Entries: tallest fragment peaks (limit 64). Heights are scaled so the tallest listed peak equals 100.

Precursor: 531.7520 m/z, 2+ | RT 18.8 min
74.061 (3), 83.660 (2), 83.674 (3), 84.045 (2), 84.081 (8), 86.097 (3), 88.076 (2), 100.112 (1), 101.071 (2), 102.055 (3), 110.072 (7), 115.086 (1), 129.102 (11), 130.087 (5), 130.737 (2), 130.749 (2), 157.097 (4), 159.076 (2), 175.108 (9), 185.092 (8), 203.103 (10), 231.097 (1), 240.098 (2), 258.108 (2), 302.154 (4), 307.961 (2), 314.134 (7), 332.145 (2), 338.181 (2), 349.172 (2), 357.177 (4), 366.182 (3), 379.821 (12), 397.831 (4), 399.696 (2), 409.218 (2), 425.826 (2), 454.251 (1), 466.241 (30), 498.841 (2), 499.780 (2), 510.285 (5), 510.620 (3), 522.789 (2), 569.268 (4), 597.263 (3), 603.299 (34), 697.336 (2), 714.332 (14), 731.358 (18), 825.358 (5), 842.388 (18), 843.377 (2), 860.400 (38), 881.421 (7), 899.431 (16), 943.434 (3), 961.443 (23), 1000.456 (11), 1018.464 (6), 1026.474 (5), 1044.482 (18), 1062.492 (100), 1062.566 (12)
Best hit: TTEQHGARY (prob. 0.99)
Formula: C44H67N15O16; Monoisotopic mass: 1061.4890 Da; Mass error: +0.4 ppm; Bond coverage: 8 of 8; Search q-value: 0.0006; Source protein: Tapasin (TAPBP, O15533); Position in protein: 372-380; Observed mass: 1061.489 Da
Peak labels: a1 (74.06); E-H2O immonium (84.05); Q immonium (101.07); E immonium (102.06); H immonium (110.07); a2 (175.11); b2-H2O (185.09); b2 (203.10); int TE (231.10); int EQ-H2O (240.10); int EQ (258.11); y5 2+ (302.15); b3-H2O (314.13); b3 (332.15); y2 (338.18); y6 2+ (366.18); y3 (409.22); y4 (466.24); a5 (569.27); b5 (597.26); y5 (603.30); y6-NH3 (714.33); y6 (731.36); y7-H2O (842.39); y7-NH3 (843.38); y7 (860.40); b8 (881.42); y8-H2O (943.43); y8 (961.44); precursor (1062.49)

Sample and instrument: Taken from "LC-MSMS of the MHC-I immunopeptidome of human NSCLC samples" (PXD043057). The sample material stems from Homo sapiens. Recorded for this sample: material: lung tumor tissue; clinical group: non-small cell lung carcinoma; extract: MHC class I immunoprecipitation (W6/32), eluted peptides. Data were acquired on peptides that had not been treated with a protease. Run on orbitrap.